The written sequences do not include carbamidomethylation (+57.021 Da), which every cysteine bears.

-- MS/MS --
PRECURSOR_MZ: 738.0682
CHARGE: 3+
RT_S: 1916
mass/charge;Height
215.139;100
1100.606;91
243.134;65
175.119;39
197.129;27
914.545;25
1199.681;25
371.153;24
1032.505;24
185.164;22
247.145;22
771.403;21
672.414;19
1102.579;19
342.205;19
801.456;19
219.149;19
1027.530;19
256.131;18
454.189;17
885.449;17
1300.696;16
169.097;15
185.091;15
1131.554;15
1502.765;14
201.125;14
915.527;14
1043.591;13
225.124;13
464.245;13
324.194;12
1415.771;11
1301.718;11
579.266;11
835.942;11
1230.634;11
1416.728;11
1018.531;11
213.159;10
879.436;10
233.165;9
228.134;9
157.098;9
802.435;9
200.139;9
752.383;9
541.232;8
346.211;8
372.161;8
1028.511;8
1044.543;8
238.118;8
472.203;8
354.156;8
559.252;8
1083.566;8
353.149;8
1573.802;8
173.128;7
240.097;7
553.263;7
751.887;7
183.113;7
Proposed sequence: EIVISPASDTVGELEQQLKR
Confidence: near certain, 99%
Elemental formula: C95H162N26O34
Calculated monoisotopic mass: 2211.1747 Da
Error: +3.7 ppm
Matched intensity: 61%
Bonds covered: 14 of 19
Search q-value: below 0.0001
From protein: Protein Hook homolog 1 (Hook1, Q8BIL5)
Neutral mass: 2211.183 Da
Assignments: internal VG at 157.098, internal PA at 169.097, internal IS-CO at 173.128, y(1) at 175.119, internal IS-H2O at 183.113, internal SP at 185.091, internal IV-CO at 185.164, y(3)-NH3^2 at 200.139, internal IS at 201.125, internal IV at 213.159, a(2) at 215.139, b(2)-H2O at 225.124, internal SPA-H2O at 238.118, b(2) at 243.134, internal SPA at 256.131, b(3)-H2O at 324.194, b(3) at 342.205, internal PASDT at 472.203, y(5) at 672.414, y(13)^2 at 751.887, y(13)^2 13C at 752.383, y(6) at 801.456, y(15)^2 at 835.942, y(7) at 914.545, y(8) at 1043.591, y(9)-NH3 at 1083.566, y(9) at 1100.606, y(10) at 1199.681, y(11) at 1300.696, y(12) at 1415.771, y(13) at 1502.765, y(14) at 1573.802

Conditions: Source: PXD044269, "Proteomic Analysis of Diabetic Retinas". The sample analysed here came from Mus musculus. Recorded for this sample: strain: C57BL/6J; material: retina; extract: global proteome (no glycan enrichment). Peptides were produced with trypsin as the protease. Peptides were fragmented with HCD and the spectra were recorded on LTQ Orbitrap Velos.